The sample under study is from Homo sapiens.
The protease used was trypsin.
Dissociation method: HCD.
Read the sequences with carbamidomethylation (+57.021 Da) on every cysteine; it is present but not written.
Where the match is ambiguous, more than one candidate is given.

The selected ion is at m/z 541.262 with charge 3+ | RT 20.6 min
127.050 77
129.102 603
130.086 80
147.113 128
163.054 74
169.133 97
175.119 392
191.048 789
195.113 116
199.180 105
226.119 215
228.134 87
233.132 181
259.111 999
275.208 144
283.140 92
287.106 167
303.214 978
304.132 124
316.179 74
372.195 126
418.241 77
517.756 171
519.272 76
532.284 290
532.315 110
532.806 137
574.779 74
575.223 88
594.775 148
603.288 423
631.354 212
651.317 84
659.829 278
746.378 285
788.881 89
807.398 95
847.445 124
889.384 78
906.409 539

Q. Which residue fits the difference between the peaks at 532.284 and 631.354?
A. The step is 99.070; valine (V) has residue mass 99.068 and matches it.

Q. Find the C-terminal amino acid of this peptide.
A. Arginine, R.

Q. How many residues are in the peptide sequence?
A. 13 residues in total.

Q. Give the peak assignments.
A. y_1 +R (175.119), y_2 +K (303.214), y_3 +D (418.241), y_4 +N (532.284), y_5 +V (631.354), y_5^2 (316.179), y_6 +D (746.378), y_7 +C (906.409), y_8^2 +K (517.756), y_9^2 +N (574.779), y_10^2 +G (603.288), y_11^2 +L (659.829), b_1 +[Carbamyl]-M[Oxidation] (191.048), b_2 +I (304.132), y_7-17 (889.384), y_10-17^2 (594.775), y_11-17^2 (651.317), a_1 (163.054)

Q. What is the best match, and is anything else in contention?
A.
1) [Carbamyl]-M[Oxidation]ILGNKCDVNDKR	secure

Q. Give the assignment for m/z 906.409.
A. The peak at m/z 906.409 is assigned to y_7, which represents the last 7 residues (CDVNDKR), charge 1+.

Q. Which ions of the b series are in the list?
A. b1 and b2.

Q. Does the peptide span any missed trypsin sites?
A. 2 in total, after K6 and K12.